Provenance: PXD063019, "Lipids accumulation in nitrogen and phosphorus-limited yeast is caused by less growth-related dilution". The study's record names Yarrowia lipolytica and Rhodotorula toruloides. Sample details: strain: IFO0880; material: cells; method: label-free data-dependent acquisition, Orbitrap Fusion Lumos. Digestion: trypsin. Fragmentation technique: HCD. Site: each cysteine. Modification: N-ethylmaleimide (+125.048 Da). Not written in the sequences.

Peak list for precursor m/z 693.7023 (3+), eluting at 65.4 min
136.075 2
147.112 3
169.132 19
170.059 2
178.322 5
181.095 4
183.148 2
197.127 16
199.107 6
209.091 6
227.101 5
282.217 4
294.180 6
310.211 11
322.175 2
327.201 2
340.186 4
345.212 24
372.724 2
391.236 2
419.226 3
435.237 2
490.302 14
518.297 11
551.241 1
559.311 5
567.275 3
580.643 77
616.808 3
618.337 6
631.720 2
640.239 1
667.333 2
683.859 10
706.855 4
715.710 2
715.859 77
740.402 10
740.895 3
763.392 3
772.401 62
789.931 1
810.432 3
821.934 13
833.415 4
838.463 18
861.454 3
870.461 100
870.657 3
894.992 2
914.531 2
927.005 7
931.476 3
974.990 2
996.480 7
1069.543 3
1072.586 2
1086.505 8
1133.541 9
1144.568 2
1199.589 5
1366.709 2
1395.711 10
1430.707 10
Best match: EPIPVLPTVHYNM(ox)GGIPTK [99%]
PTMs: oxidation on M13 | Backbone bonds with an ion: 12 of 18 | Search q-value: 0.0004
Annotated peaks:
imm. Y 136.08
y1+ 147.11
int. PV-CO 169.13
int. PV 197.13
a2+ 199.11
b2-H2O+ 209.09
b2+ 227.10
int. IPV 310.21
b3-H2O+ 322.18
y3-H2O+ 327.20
b3+ 340.19
y3+ 345.21
b4-H2O+ 419.23
int. PTVH 435.24
b5-H2O+ 518.30
y10++ 567.28
y16+++ 580.64
y11++ 616.81
y17+++ 618.34
y12++ 667.33
y13-CH4SO++ 683.86
y13-H2O++ 706.86
y13++ 715.86
y14-CH4SO++ 740.40
y14-H2O++ 763.39
y14++ 772.40
y15-CH4SO++ 789.93
y15++ 821.93
y8+ 833.42
y16-CH4SO++ 838.46
y16-H2O++ 861.45
y16++ 870.46
y17++ 927.01
y9+ 996.48
y10-CH4SO+ 1069.54
y10+ 1133.54
y13-CH4SO+ 1366.71
y13+ 1430.71